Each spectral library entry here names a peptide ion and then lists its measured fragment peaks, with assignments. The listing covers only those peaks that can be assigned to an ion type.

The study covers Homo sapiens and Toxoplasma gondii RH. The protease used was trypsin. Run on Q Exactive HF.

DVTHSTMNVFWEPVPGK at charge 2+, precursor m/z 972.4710
1132.506,100 [b10]
985.441,92 [b9]
1447.632,61 [b12]
301.188,55 [y3]
886.372,36 [b8]
497.311,17 [y5]
623.279,10 [b6-H2O]
540.241,10 [b5]
453.213,9 [b4]
608.341,6 [y6-H2O]
204.135,6 [y2]
754.320,6 [b7-H2O]
641.294,4 [b6]
435.200,3 [b4-H2O]
147.113,3 [y1]
512.248,3 [a5]
493.232,3 [b9^2+]
425.216,3 [a4]
626.360,2 [y6]
129.103,2 [y1-H2O]
522.229,2 [b5-H2O]
239.115,2 [int. TH]
110.072,2 [immonium H]
159.092,2 [immonium W]
283.176,2 [y3-H2O]
400.259,2 [y4]
463.202,2 [int. FWE]
120.081,2 [immonium F]
186.125,1 [y2-H2O]
197.129,1 [int. PV]
Match probability: 0.99

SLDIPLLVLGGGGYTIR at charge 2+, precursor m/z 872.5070
1315.775,100 [y13]
893.486,31 [y9]
992.554,25 [y10]
780.401,24 [y8]
1105.637,17 [y11]
316.151,8 [b3]
1218.725,7 [y12]
723.381,5 [y7]
324.229,3 [int. IPL]
1297.756,3 [y13-H2O]
201.124,2 [b2]
423.298,2 [int. PLLV]
639.373,2 [b6]
211.145,1 [int. IP]
666.355,1 [y6]
173.129,1 [a2]
Match probability: 0.99